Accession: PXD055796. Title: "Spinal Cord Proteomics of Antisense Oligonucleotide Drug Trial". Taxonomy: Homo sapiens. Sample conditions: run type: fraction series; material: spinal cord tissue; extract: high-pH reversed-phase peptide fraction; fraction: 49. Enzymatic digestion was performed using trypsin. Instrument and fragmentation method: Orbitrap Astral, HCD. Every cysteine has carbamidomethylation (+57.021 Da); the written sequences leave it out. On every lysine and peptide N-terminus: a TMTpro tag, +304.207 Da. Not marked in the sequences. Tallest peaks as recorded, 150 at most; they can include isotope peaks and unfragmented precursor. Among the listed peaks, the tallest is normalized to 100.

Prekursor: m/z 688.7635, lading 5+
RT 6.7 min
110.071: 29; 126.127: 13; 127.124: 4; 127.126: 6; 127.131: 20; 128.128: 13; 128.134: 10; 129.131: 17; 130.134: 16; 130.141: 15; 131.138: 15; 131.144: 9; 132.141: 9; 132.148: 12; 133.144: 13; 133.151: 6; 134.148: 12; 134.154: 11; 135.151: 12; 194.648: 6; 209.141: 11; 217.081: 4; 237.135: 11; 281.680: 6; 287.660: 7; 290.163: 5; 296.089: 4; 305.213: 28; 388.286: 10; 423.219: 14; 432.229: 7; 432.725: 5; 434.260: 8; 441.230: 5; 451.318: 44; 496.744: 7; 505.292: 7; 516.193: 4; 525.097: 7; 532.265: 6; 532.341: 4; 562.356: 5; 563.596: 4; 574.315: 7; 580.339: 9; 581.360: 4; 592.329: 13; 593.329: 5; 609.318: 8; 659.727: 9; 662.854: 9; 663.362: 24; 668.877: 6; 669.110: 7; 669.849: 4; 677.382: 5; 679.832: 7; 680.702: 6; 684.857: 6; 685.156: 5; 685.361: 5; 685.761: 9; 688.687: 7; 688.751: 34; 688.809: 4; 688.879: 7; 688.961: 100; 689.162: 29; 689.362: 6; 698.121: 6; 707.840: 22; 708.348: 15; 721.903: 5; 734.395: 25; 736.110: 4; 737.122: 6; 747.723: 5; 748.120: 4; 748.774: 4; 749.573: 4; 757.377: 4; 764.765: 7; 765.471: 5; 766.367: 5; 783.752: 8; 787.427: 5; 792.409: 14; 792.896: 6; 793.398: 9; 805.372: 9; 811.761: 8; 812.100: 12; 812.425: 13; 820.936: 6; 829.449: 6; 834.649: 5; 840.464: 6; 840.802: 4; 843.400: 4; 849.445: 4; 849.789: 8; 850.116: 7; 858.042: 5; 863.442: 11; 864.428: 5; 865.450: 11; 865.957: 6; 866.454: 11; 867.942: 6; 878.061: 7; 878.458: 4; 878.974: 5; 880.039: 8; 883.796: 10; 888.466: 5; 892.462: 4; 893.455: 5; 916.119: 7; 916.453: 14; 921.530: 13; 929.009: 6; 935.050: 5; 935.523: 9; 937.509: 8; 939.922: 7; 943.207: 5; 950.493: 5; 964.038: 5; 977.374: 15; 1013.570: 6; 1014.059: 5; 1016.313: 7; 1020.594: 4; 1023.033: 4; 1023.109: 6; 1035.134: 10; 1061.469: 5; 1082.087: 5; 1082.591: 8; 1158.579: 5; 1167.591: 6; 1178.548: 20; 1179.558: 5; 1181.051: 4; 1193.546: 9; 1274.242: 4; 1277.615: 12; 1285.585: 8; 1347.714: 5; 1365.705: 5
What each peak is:
451.318  y1 +K
562.356  y2 +E(-18.01)
281.680  y2 2+
677.382  y3 +D
792.409  y4 +D
893.455  y5 +T
829.449  y13 2+
878.974  y14 2+ +V
964.038  y16 2+ +AV
1013.570  y17 2+ +V
1082.087  y18 2+ +H
434.260  b1 +E
505.292  b2 +A
592.329  b3 +S
663.362  b4 +A
734.395  b5 +A
863.442  b6 +E
1178.548  b9 +EAD
1277.615  b10 +V
707.840  b11 2+ +H
757.377  b12 2+ +V
792.896  b13 2+ +A
849.789  b23 3+
820.936  y13-NH3 2+
574.315  b3-H2O
685.156  p-H2O 5+
110.071  immonium H
305.213  intact tag
126.127  reporter ion
127.124  reporter ion
127.126  reporter ion
127.131  reporter ion
128.128  reporter ion
128.134  reporter ion
129.131  reporter ion
130.134  reporter ion
130.141  reporter ion
131.138  reporter ion
131.144  reporter ion
132.141  reporter ion
132.148  reporter ion
133.144  reporter ion
133.151  reporter ion
134.148  reporter ion
134.154  reporter ion
135.151  reporter ion
593.329  b3 isotope
685.361  p-H2O 5+ isotope
708.348  b11 2+ isotope
793.398  b13 2+ isotope
850.116  b23 3+ isotope
1082.591  y18 2+ isotope
1179.558  b9 isotope
Proposed sequence: EASAAEEADVHVAVVVRPGNAGLTDDE(-18.01)K
Probability correct: 0.50
Runners-up: EASAAEEADVHVAVVVRPGNAGLTDD(-18.01)EK, 0.30; EASAAEEADVHVAVVVRPGNAGLTD(-18.01)DEK, 0.05
The site of the modification is ambiguous.
Neutral mass: 3438.781 Da